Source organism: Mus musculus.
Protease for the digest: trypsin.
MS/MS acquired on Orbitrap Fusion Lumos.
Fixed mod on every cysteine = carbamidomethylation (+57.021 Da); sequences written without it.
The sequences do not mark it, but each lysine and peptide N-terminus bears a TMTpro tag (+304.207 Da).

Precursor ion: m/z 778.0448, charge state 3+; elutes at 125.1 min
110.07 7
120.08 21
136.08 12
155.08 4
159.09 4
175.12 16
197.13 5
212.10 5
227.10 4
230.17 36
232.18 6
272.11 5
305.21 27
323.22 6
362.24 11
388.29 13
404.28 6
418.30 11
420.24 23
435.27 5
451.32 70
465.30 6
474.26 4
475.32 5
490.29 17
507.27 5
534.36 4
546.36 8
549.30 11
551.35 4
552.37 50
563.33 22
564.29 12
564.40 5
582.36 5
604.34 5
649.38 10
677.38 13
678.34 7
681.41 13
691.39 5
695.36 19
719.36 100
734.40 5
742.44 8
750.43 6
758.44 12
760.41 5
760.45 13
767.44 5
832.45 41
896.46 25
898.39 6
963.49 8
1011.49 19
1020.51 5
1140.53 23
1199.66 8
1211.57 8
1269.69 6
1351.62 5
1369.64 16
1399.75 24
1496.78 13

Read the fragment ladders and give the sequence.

Charge 3+ and m/z 778.0448 put the neutral mass of the precursor at 2331.113 Da.

Reading from the C-terminal end, the y series starts at water plus a proton (19.018):
y1 175.12: +156.10 = R
y3 435.27: +260.15 = a gap consistent with F + L/I
y4 563.33: +128.06 = Q
y? 896.46: +333.13 = a gap consistent with F + W, or M(+15.99) + W
y? 1011.49: +115.03 = D
y? 1140.53: +129.04 = E
y? 1211.57: +71.04 = A
y? 1369.64: +158.07 = a gap consistent with A + S, or G + T
Going from the last y ion to the whole peptide (MH+): 962.48 = a gap, not read here

The b series goes from the N-terminus, and its starting value is a proton (1.007):
b1 362.24: +361.23 = G with the terminal +304.21
b2 490.29: +128.05 = Q
b3 604.34: +114.05 = N
b4 719.36: +115.02 = D
b5 832.45: +113.09 = L/I
b6 963.49: +131.04 = M
b7 1020.51: +57.02 = G

From b 1020.51, y 1211.57 and the neutral mass: 101.05 = T

Together the steps give GQNDLMGTAED[333.13 Da]Q[260.15 Da]R, with each open stretch written as its mass. L is written for L/I.

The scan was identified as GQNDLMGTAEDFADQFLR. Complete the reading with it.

FAD accounts for the 333.13 gap (calc. 333.132).
FL accounts for the 260.15 gap (calc. 260.152).
Whole peptide: calculated 2331.113 Da, measured 2331.113.

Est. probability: 99%
Annotation:
  120.08 imm(F)
  175.12 y1
  305.21 tag ion
  362.24 b1
  435.27 y3
  490.29 b2
  563.33 y4
  604.34 b3
  719.36 b4
  832.45 b5
  896.46 y7
  963.49 b6
  1011.49 y8
  1020.51 b7
  1140.53 y9
  1211.57 y10
  1351.62 y12-H2O
  1369.64 y12